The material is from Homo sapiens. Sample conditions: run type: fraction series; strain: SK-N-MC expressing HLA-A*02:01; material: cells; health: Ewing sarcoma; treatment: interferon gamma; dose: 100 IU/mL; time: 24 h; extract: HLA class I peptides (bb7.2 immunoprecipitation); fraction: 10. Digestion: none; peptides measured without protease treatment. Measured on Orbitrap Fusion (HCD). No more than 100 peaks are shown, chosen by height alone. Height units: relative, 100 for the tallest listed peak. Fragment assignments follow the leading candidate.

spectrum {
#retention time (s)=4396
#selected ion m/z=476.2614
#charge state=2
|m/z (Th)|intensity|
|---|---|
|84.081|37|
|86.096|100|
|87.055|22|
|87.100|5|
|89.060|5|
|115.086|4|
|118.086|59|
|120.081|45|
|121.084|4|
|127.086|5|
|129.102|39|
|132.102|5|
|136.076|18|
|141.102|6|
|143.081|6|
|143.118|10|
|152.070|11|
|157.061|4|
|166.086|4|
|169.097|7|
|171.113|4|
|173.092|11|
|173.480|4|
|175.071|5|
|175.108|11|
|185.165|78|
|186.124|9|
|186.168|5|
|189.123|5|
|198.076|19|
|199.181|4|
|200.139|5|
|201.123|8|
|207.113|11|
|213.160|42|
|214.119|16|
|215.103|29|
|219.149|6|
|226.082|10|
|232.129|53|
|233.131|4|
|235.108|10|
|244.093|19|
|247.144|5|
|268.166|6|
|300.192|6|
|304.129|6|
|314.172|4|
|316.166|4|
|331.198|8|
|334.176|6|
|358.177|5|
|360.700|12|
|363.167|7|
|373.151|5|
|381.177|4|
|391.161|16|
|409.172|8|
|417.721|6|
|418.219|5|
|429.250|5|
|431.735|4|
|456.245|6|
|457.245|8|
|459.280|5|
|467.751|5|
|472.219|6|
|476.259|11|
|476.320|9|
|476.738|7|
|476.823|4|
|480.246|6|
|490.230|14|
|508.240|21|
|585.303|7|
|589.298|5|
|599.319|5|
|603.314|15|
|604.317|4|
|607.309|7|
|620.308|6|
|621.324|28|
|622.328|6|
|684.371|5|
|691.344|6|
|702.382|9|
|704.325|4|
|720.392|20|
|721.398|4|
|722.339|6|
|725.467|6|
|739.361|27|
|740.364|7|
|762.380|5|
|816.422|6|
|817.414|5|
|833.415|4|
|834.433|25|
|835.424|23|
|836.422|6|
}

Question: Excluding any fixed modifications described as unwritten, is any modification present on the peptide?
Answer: No, there is none to report.

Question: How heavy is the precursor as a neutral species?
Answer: 950.508 Da, calculated as (m/z − 1.00728) × 2.

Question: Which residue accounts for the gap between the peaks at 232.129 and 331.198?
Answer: The step is 99.069; valine (V) has residue mass 99.068 and matches it.

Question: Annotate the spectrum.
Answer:
immonium L/I 86.096
immonium N 87.055
immonium L/I isotope 87.100
y1 118.086
immonium F 120.081
immonium F isotope 121.084
SS-H2O internal 157.061
SS internal 175.071
a2 185.165
a2 isotope 186.168
IS internal 201.123
SF-CO internal 207.113
b2 213.160
y2-H2O 214.119
y2-NH3 215.103
FV-CO internal 219.149
y2 232.129
y2 isotope 233.131
SF internal 235.108
FV internal 247.144
b3 300.192
y3-NH3 314.172
SFV-H2O internal 316.166
y3 331.198
SFV internal 334.176
SSSF internal 409.172
b5-H2O 456.245
precursor-NH3++ 467.751
precursor++ 476.259
b6-H2O 603.314
b6-H2O isotope 604.317
b6 621.324
b6 isotope 622.328
b7-H2O 702.382
b7 720.392
b7 isotope 721.398
y7-NH3 722.339
y7 739.361
y7 isotope 740.364
b8-H2O 816.422
b8-NH3 817.414
b8 834.433
y8-NH3 835.424
y8-NH3 isotope 836.422

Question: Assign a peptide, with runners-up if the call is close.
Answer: VISSSFVNV - 99%

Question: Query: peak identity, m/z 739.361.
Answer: The peak at m/z 739.361 comes from y7, that is, the last 7 residues (SSSFVNV), charge 1+.